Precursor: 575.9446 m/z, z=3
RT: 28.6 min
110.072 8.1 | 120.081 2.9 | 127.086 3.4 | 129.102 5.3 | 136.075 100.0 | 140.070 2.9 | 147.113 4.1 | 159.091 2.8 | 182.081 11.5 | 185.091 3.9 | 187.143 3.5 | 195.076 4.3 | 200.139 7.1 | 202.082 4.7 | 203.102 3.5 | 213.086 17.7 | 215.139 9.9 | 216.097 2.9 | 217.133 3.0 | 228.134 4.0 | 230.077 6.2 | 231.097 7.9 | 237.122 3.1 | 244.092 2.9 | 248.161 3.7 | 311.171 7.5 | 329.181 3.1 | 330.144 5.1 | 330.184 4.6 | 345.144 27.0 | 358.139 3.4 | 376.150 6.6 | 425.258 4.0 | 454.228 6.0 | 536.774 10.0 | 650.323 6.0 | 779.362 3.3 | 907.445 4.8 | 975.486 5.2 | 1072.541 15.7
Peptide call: NDISSHPPVEGSYAPR - high, 90%
Modifications: none
Monoisotopic mass: 1724.8118 Da
Explained intensity: 47%
Bond coverage: 5 of 15
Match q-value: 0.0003
Organism: Mus musculus
Neutral mass: 1724.812 Da
Assignments: 110.072: imm. H | 136.075: imm. Y | 202.082: a2 | 230.077: b2 | 536.774: y10++ | 650.323: y6 | 779.362: y7 | 975.486: y9 | 1072.541: y10

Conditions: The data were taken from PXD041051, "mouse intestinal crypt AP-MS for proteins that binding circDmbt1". Organism: Mus musculus. Experimental condition: material: intestinal crypt protein extract; treatment: control RNA probe pull-down; extract: biotin RNA probe pull-down eluate. Protease for the digest: trypsin. Instrument: Q Exactive; fragmentation: HCD.